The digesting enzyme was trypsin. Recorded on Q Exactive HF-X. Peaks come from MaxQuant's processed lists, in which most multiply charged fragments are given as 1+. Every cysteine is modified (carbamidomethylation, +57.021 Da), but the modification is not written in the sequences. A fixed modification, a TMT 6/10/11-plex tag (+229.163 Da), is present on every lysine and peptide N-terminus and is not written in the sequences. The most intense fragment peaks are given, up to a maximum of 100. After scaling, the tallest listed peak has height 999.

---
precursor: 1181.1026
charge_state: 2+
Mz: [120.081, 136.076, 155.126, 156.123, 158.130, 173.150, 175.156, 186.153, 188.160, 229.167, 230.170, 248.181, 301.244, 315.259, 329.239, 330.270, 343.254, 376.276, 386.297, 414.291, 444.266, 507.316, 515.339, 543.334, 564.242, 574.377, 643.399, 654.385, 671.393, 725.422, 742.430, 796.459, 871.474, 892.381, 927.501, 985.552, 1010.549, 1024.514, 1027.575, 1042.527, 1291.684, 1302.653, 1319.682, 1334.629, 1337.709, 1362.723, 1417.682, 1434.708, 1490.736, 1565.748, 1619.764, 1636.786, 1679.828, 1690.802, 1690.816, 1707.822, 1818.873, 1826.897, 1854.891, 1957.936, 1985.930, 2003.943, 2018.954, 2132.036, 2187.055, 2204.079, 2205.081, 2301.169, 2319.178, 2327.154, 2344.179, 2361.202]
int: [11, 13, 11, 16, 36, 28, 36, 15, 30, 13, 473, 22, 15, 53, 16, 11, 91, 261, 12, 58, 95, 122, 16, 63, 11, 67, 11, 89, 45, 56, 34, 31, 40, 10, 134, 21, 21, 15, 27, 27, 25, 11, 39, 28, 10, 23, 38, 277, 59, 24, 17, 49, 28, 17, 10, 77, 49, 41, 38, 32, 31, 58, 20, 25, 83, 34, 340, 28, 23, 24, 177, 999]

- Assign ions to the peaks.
  imm. F = 120.081, imm. Y = 136.076, tag ion = 230.170, a1 = 315.259, b1 = 343.254, y1 = 376.276, a2 = 386.297, b2 = 414.291, y2 = 507.316, a3 = 515.339, b3 = 543.334, int RYED = 564.242, a4 = 643.399, y3 = 654.385, b4 = 671.393, y4 = 725.422, b5 = 742.430, y5 = 796.459, b6 = 871.474, y6 = 927.501, b7-NH3 = 1010.549, y7-H2O = 1024.514, b7 = 1027.575, y7 = 1042.527, a9 = 1291.684, b9-NH3 = 1302.653, b9 = 1319.682, y9 = 1334.629, b10-NH3 = 1417.682, b10 = 1434.708, y10 = 1490.736, b11 = 1565.748, y11 = 1619.764, b12 = 1636.786, a13 = 1679.828, b13-NH3 = 1690.802, y12 = 1690.816, b13 = 1707.822, y13 = 1818.873, a14 = 1826.897, b14 = 1854.891, a15 = 1957.936, b15 = 1985.930, y15 = 2018.954, precursor = 2361.202

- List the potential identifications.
  LAEQAERYEDMAAFMK - 99%

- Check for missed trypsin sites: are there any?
  It contains 1, located after R7.